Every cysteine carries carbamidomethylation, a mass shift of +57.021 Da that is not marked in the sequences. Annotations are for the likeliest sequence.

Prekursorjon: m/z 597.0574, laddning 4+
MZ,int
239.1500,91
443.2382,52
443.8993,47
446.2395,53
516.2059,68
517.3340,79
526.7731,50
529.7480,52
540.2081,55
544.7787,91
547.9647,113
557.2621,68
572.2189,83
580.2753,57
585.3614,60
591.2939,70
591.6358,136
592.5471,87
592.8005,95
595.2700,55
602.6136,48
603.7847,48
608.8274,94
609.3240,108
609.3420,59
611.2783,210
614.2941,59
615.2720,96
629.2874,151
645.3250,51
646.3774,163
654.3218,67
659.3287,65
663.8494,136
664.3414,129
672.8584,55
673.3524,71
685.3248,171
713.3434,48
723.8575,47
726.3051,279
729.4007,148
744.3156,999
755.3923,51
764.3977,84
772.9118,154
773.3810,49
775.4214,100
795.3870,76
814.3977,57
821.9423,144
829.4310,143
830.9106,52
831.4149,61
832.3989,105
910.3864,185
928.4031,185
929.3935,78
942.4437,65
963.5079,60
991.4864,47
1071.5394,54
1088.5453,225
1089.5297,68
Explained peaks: internal REDD 516.2059; y4 517.3340; y9++ 544.7787; y14+++ 547.9647; internal PSEEE 572.2189; precursor-H2O++++ 592.5471; precursor-NH3++++ 592.8005; y10++ 608.8274; y10++ iso1 609.3240; b5-H2O 611.2783; b5 629.2874; y5 646.3774; y11-H2O++ 663.8494; y11-NH3++ 664.3414; y11++ 672.8584; b6-H2O 726.3051; y12++ 729.4007; b6 744.3156; y13-NH3++ 764.3977; y13++ 772.9118; y6 775.4214; b8-H2O 910.3864; b8 928.4031; y8 991.4864; y9-NH3 1071.5394; y9 1088.5453
Suggested sequence: EVREDDPSLQKPSEEEIKEK
Confidence in the match: 0.90
PTMs: none
Elemental formula: C100H165N27O40
Calculated mass: 2384.1707 Da
Intensity explained: 61%
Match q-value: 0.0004
Observed mass: 2384.200 Da

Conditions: Sample organism: Adineta vaga. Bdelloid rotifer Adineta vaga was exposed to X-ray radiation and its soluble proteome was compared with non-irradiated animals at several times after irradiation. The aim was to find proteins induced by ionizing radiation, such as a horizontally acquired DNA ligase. Experimental condition: material: whole animal soluble protein extract. Peptides were produced with trypsin as the protease. The mass spectrometer used for acquisition was timsTOF Pro.